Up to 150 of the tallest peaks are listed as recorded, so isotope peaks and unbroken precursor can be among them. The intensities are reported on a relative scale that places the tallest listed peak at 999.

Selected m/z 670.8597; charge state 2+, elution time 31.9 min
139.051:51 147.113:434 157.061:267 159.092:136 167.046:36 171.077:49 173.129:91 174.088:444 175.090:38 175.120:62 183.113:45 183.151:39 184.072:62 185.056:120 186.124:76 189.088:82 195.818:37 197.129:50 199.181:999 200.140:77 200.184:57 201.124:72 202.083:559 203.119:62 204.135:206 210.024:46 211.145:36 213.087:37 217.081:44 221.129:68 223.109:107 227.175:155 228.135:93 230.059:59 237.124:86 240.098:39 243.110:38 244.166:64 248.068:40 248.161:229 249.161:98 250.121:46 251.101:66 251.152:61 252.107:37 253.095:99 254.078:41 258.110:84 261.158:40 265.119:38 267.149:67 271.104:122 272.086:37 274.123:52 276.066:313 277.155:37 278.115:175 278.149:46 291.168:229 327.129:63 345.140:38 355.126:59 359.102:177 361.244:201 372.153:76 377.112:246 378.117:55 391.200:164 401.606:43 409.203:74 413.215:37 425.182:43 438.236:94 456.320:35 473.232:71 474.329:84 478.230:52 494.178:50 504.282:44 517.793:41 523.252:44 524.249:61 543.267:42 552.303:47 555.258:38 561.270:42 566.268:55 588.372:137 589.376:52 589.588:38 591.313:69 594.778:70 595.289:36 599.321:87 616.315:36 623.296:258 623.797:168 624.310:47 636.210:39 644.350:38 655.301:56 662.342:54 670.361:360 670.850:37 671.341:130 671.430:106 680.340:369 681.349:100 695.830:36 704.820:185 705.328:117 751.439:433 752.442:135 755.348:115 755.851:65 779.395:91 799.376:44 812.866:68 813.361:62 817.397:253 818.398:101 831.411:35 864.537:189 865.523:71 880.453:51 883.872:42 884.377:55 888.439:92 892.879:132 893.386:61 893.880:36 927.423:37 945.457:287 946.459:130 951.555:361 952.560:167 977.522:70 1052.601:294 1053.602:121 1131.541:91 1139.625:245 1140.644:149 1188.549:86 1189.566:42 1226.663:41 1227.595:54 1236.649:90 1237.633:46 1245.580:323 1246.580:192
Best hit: NSSTSLYNILTK [99%]
Modifications: none
Formula: C58H97N15O21
Calculated mass: 1339.6983 Da
Intensity explained: 29%
Backbone bonds with an ion: 10 of 11
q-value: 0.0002
Neutral mass: 1339.705 Da
Stretches of unproven order: S5-L6
Ions assigned: 147.113 [y1], 174.088 [a2], 175.090 [a2 13C], 184.072 [b2-H2O], 185.056 [b2-NH3], 202.083 [b2], 248.161 [y2], 271.104 [b3-H2O], 272.086 [b3-NH3], 361.244 [y3], 372.153 [b4-H2O], 391.200 [internal LYN], 456.320 [y4-H2O], 474.329 [y4], 478.230 [internal SLYN], 504.282 [internal LYNI], 588.372 [y5], 589.376 [y5 13C], 662.342 [precursor-NH3(2+)], 751.439 [y6], 752.442 [y6 13C], 951.555 [y8], 952.560 [y8 13C], 1052.601 [y9], 1053.602 [y9 13C], 1139.625 [y10], 1226.663 [y11]
Apparently also in the isolation window: IIC[+57.0215]DTYGGWGAHGGGAFSGK, charge 3, m/z 670.98; its peaks: 204.135 [y2], 227.175 [b2], 291.168 [y3], 438.236 [y4], 680.340 [y8], 817.397 [y9], 888.439 [y10], 945.457 [y11], 1131.541 [y12], 1188.549 [y13], 1245.580 [y14]

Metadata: Experimental condition: organism: Plasmodium falciparum; strain: NF54; extract: streptavidin pull-down of biotinylated proteins; method: nanoLC-MS/MS Orbitrap Exploris 480 DDA positive mode. Proteolysis was carried out with trypsin. MS/MS fragmentation: HCD.